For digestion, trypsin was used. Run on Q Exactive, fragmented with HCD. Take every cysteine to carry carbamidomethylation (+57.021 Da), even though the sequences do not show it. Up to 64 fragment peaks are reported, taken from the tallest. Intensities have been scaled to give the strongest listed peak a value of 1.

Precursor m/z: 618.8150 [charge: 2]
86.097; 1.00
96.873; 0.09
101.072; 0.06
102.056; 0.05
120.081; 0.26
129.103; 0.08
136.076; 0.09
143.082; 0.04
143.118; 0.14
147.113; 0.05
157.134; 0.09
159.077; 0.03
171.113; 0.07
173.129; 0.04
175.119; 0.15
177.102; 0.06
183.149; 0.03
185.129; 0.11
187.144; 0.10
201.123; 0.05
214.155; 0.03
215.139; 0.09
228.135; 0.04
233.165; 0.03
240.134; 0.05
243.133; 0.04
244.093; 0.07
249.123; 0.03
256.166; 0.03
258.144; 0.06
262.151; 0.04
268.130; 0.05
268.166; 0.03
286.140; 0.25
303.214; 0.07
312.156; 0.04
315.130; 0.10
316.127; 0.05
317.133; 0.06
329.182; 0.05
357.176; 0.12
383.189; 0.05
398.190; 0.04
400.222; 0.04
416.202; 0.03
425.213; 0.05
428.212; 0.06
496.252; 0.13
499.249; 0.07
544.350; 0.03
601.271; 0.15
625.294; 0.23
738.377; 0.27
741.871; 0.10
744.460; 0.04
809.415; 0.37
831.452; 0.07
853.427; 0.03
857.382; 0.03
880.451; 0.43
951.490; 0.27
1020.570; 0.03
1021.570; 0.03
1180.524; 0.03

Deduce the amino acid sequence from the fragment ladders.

The precursor m/z of 618.8150 at charge 2+ translates to a neutral mass of 1235.615 Da.

The y series goes from the C-terminus, and its starting value is water plus a proton (19.018):
y1 175.119: +156.101 = R
y2 262.151: +87.032 = S
y3 425.213: +163.062 = Y
y4 496.252: +71.039 = A
y5 625.294: +129.042 = E
y6 738.377: +113.083 = L/I
y7 809.415: +71.038 = A
y8 880.451: +71.036 = A
y9 951.490: +71.039 = A
Between the last y ion and the whole peptide (MH+): 285.13 = a gap that fits E + R, or V + W (order open)

With a proton (1.007) as the starting point, the b ladder from the N-terminus reads:
b? 286.140: +285.133 = a gap that fits E + R, or V + W (order open)
b? 357.176: +71.036 = A
b? 428.212: +71.036 = A
b? 499.249: +71.037 = A

These singly charged ions give only part of the sequence: [285.133]AAALEAYSR. Any L could be I.

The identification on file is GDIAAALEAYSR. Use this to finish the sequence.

- GDI: calculated 285.132, observed 285.133
Calculated mass 1235.615 Da; observed 1235.615 Da.

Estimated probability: 99%
Fragment matches: imm L/I at 86.097, imm E at 102.056, imm Y at 136.076, int. AA at 143.082, int. IA-CO at 157.134, y1 at 175.119, int. IA at 185.129, int. LE-CO at 215.139, int. LE at 243.133, int. IAA at 256.166, a3 at 258.144, y2 at 262.151, b3-H2O at 268.130, b3 at 286.140, a4 at 329.182, b4 at 357.176, a5 at 400.222, y3 at 425.213, b5 at 428.212, y4 at 496.252, b6 at 499.249, y5 at 625.294, y6 at 738.377, y7 at 809.415, y8 at 880.451, y9 at 951.490